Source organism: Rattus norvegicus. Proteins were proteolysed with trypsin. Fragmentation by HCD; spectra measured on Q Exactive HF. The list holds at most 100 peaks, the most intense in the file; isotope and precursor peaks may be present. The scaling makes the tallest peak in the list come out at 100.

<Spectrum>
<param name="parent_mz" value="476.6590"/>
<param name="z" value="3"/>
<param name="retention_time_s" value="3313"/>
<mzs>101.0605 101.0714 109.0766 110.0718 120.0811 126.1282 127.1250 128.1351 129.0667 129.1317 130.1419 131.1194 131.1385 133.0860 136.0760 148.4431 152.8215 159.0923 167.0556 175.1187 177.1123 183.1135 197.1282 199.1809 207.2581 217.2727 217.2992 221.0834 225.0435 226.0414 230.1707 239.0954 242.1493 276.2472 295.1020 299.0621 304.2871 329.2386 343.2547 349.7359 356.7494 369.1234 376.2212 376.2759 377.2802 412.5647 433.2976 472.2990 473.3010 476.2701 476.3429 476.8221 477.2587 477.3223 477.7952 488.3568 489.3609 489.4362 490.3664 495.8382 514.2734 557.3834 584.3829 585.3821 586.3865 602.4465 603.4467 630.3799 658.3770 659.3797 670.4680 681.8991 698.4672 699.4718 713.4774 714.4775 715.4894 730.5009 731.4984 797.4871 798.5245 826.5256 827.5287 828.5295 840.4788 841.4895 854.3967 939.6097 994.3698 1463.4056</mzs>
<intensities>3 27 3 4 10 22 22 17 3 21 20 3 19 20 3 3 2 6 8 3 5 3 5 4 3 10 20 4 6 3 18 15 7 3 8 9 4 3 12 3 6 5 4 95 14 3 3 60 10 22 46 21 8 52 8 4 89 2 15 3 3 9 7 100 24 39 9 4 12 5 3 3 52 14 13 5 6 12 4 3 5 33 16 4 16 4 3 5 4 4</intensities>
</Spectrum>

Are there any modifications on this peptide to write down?
Yes, the peptide bears a TMT 6/10/11-plex tag on the N-terminus and a TMT 6/10/11-plex tag on K8.

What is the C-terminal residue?
Lysine, symbol K.

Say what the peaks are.
| m/z | ion |
|---|---|
| 376.28 | y1 |
| 489.36 | y2 |
| 602.45 | y3 |
| 730.50 | y4 |
| 343.25 | b1 |
| 472.30 | b2 |
| 585.38 | b3 |
| 698.47 | b4 |
| 826.53 | b5 |
| 939.61 | b6 |
| 713.48 | y4-NH3 |
| 557.38 | a3 |
| 670.47 | a4 |
| 242.15 | int. LQ |
| 101.07 | imm Q |
| 230.17 | cleaved tag |
| 126.13 | tag reporter |
| 127.13 | tag reporter |
| 128.14 | tag reporter |
| 129.13 | tag reporter |
| 130.14 | tag reporter |
| 131.14 | tag reporter |
| 377.28 | y1 13C |
| 473.30 | b2 13C |
| 490.37 | y2 13C |
| 586.39 | b3 13C |
| 603.45 | y3 13C |
| 699.47 | b4 13C |
| 714.48 | y4-NH3 13C |
| 731.50 | y4 13C |
| 827.53 | b5 13C |
| 828.53 | b5 13C2 |

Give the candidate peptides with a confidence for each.
(+229.16)-LEILQLLK(+229.16)
Confidence in the match: firm, 99%

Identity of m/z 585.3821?
Peak at m/z 585.3821, assigned b3: the first 3 residues (LEI), charge 1+.

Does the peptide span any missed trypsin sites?
Missed cleavages: none.

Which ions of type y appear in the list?
y1, y2, y3 and y4.